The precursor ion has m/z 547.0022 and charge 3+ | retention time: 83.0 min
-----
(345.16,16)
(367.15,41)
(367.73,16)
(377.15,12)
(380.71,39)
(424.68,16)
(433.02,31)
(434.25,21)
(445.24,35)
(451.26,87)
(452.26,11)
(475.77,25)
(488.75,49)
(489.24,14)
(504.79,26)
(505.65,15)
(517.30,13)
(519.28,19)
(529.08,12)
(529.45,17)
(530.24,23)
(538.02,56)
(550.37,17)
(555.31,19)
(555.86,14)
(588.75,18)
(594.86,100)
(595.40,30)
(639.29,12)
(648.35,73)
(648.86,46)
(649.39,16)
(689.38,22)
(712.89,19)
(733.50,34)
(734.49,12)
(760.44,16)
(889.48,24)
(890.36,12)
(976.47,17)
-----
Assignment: [TMTpro]-SIDLDQLVK[TMTpro] [0.99]
Mods: a TMTpro tag on the N-terminus and a TMTpro tag on K9 | Molecular formula: C61[13C]14H129N13[15N]4O22 | Precursor error: -0.1 ppm | Cleavages seen: 5 of 8 | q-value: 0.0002 | Protein: Oligopeptide ABC transporter, periplasmic oligopeptide-binding protein OppA (KY5_1207, A0A291Q402) | Location: 322-330 | Taxon: Streptomyces formicae | Precursor neutral mass: 1637.985 Da
Labelled peaks: 451.26 y1+, 550.37 y2+, 733.50 b4+, 367.15 b4++, 424.68 b5++, 976.47 b6+, 488.75 b6++, 594.86 b8++, 452.26 y1+ 13C, 734.49 b4+ 13C

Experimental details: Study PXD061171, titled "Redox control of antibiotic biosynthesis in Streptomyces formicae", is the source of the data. Species of origin: Streptomyces formicae. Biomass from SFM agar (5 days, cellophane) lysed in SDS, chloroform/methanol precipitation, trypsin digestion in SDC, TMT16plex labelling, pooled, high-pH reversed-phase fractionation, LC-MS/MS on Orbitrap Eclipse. The sample: material: whole-cell biomass; medium: SFM agar; time: 5 days growth. Protease for the digest: trypsin. The peptide ions were fragmented by CID; the mass spectrometer was Orbitrap Eclipse. The fragment scans are low resolution (about ±0.5 m/z).